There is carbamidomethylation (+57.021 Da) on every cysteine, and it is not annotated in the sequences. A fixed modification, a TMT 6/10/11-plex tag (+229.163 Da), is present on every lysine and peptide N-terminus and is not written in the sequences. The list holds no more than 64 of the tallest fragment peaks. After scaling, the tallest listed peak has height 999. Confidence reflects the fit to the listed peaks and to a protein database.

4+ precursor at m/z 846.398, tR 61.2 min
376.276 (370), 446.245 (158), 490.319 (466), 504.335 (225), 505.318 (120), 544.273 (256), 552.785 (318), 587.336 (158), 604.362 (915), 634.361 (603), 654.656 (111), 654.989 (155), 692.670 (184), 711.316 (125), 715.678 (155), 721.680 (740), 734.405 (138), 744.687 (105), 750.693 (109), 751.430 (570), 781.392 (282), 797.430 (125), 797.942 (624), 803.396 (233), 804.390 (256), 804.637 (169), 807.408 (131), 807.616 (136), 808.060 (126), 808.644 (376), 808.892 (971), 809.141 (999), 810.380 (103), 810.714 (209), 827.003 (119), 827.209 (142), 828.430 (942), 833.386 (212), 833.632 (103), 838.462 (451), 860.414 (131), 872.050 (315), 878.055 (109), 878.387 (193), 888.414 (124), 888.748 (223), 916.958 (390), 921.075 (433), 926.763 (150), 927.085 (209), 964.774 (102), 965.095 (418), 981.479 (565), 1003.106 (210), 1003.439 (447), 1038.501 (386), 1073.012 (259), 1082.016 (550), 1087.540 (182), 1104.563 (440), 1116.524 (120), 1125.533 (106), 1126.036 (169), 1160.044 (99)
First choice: TDTHTNIHNINDNIENSSS[Phospho]QSFNNK
P(correct): 70%
Runners-up: TDTHTNIHNINDNIENSS[Phospho]SQSFNNK, probability 20%; TDTHTNIHNINDNIENS[Phospho]SSQSFNNK, probability 10%
Protein's organism: Plasmodium falciparum
Fragment assignments (top candidate):
376.276 370 y_1
446.245 158 b_2
490.319 466 y_2
504.335 225 unassigned
505.318 120 unassigned
544.273 256 unassigned
552.785 318 unassigned
587.336 158 y_3-NH3
604.362 915 y_3
634.361 603 unassigned
654.656 111 b_15^3
654.989 155 b_15^3 isotope
692.670 184 b_16^3
711.316 125 y_10^2
715.678 155 unassigned
721.680 740 b_17^3
734.405 138 y_4-NH3
744.687 105 unassigned
750.693 109 b_18^3
751.430 570 y_4
781.392 282 unassigned
797.430 125 unassigned
797.942 624 unassigned
803.396 233 b_12^2
804.390 256 unassigned
804.637 169 unassigned
807.408 131 unassigned
807.616 136 unassigned
808.060 126 unassigned
808.644 376 unassigned
808.892 971 unassigned
809.141 999 unassigned
810.380 103 unassigned
810.714 209 unassigned
827.003 119 unassigned
827.209 142 unassigned
828.430 942 unassigned
833.386 212 unassigned
833.632 103 unassigned
838.462 451 y_5
860.414 131 b_13^2
872.050 315 unassigned
878.055 109 b_21^3
878.387 193 b_21^3 isotope
888.414 124 unassigned
888.748 223 unassigned
916.958 390 b_14^2
921.075 433 unassigned
926.763 150 unassigned
927.085 209 b_22^3
964.774 102 unassigned
965.095 418 b_23^3
981.479 565 b_15^2
1003.106 210 b_24^3
1003.439 447 b_24^3 isotope
1038.501 386 b_16^2
1073.012 259 b_17-H2O^2
1082.016 550 b_17^2
1087.540 182 unassigned
1104.563 440 unassigned
1116.524 120 b_18-H2O^2
1125.533 106 b_18^2
1126.036 169 b_18^2 isotope
1160.044 99 b_19-H3PO4^2

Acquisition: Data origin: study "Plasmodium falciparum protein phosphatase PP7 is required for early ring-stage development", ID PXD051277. Sample source (organism): Plasmodium falciparum 3D7. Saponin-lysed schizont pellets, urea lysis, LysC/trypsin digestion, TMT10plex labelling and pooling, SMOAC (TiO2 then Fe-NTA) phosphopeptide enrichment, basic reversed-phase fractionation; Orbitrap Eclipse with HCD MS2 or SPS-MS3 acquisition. Conditions of this sample: strain: 3D7 DiCre PP7-HA:loxP; material: schizonts (saponin-lysed parasite pellet); medium: RPMI 1640 with Albumax II in human erythrocytes; extract: SMOAC phosphopeptide enrichment, basic reversed-phase fractionation; tmt channels: vehicle (DMSO) vs rapamycin-induced PP7 disruption, 5 each; fraction: fraction 4. Enzyme used for proteolysis: trypsin. Peptides were fragmented with CID and the spectra were recorded on Orbitrap Eclipse.